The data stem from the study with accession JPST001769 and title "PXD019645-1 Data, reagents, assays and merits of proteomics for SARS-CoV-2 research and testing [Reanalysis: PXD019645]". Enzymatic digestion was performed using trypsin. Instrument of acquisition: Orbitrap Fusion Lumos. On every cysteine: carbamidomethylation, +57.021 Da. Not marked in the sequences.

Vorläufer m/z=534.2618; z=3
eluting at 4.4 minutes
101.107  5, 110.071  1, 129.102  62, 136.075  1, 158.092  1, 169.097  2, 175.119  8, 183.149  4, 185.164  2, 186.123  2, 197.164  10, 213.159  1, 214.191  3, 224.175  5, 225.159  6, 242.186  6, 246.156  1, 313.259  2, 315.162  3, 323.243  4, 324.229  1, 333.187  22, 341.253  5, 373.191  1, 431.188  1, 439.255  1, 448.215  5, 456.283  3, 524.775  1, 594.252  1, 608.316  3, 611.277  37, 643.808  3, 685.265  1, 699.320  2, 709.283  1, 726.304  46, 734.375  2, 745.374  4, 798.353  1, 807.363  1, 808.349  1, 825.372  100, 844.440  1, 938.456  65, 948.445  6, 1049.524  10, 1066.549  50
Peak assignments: 175.119 y1, 608.316 y5, 745.374 y6, 373.191 y6++, 844.440 y7, 643.808 y11++, 186.123 b2, 315.162 b3, 158.092 y1-NH3, 699.320 y12-H2O++, 169.097 b2-NH3, 101.107 immonium K, 110.071 immonium H
Candidate: GKEPDETVHSFAQR
Probability: 90%
Modifications: none; Chemical formula: C68H105N21O24; Calculated mass: 1599.7641 Da; Precursor error: -0.4 ppm; Intensity explained: 7%; Residues the ladder does not order: G1-K2, P4-T7, S10-Q13